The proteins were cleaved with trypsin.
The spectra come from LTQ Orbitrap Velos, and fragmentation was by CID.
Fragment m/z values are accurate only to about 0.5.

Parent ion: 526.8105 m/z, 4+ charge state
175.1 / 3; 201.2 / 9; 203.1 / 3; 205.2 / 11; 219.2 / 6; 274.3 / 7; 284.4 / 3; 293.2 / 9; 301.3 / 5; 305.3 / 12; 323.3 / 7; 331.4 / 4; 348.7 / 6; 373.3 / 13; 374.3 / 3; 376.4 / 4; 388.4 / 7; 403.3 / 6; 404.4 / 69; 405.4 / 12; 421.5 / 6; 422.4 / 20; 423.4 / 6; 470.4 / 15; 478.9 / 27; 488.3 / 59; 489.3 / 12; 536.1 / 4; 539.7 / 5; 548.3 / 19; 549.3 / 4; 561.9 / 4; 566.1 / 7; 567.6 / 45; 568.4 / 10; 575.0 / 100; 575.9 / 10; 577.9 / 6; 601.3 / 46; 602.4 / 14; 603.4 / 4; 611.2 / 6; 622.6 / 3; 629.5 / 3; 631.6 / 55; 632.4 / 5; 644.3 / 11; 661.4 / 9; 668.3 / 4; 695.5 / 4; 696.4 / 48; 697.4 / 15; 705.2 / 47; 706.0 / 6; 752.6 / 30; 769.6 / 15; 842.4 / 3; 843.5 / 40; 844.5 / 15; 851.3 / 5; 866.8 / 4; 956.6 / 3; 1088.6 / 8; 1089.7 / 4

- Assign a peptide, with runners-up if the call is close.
  1) (+304.21)-VYEFLDK(+304.21)LDVVR, very strong

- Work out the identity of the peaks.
  175.1 = y1+ | 274.3 = y2+ | 301.3 = y5++ | 373.3 = y3+ | 374.3 = y3+ isotope | 376.4 = a1+ | 404.4 = b1+ | 405.4 = b1+ isotope | 422.4 = b4++ | 470.4 = y4-H2O+ or y9+++ | 478.9 = b5++ | 488.3 = y4+ | 489.3 = y4+ isotope | 575.0 = y7++ | 601.3 = y5+ | 602.4 = y5+ isotope | 631.6 = y8++ | 668.3 = a3+ | 696.4 = b3+ | 697.4 = b3+ isotope | 705.2 = y9++ | 752.6 = b7++ | 769.6 = y10++ | 843.5 = b4+ | 844.5 = b4+ isotope | 866.8 = b9++ | 956.6 = b5+

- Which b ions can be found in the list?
  b1, b3, b4, b5, b7 and b9.

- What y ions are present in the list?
  y1, y2, y3, y4, y5, y7, y8, y9 and y10.

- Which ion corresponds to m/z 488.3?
  For m/z 488.3, the assignment is y4+: the last 4 residues (DVVR), charge 1+.